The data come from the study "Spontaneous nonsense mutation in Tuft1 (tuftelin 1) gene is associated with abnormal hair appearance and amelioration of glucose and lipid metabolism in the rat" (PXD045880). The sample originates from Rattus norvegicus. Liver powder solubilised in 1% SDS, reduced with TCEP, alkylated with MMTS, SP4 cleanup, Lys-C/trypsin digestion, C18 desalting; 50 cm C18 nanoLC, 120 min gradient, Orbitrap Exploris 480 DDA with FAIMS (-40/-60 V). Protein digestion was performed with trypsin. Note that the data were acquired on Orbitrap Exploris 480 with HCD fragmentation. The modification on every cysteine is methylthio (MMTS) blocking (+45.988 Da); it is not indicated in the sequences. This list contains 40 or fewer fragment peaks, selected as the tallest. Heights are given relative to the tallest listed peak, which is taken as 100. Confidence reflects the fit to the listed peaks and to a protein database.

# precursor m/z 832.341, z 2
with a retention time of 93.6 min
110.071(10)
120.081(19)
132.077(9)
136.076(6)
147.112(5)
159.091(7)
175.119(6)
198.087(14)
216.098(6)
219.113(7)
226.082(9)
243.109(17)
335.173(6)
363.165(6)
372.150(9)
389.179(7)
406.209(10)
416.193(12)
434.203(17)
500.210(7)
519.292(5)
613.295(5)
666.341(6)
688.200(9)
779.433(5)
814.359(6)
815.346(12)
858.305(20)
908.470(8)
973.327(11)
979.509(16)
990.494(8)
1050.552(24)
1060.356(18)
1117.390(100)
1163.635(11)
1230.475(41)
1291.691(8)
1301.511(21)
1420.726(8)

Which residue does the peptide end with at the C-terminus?
Arginine, symbol R.

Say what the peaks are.
y10 (1117.390) | y11 (1230.475) | y12 (1301.511) | y7 (858.305) | immonium F (120.081) | y9 (1060.356) | b5 (434.203) | b3-H2O (198.087) | b5-H2O (416.193) | y8 (973.327) | a5 (406.209) | y5 (688.200) | internal AF (219.113) | b3 (216.098) | a4 (335.173) | b4 (363.165) | y1 (175.119)

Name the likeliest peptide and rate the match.
GSAFAIGSDGLCCQSR
Assignment confidence: 0.99
Other possibilities: none
Looks chimeric with: NQEQLAAELAEFTAK [z=2] - y1 (147.112) | b2 (243.109) | b3 (372.150) | b4 (500.210) | b5 (613.295) | y6 (666.341) | y7 (779.433) | y8 (908.470) | y9 (979.509) | y10 (1050.552) | y11 (1163.635) | y12 (1291.691) | y13 (1420.726)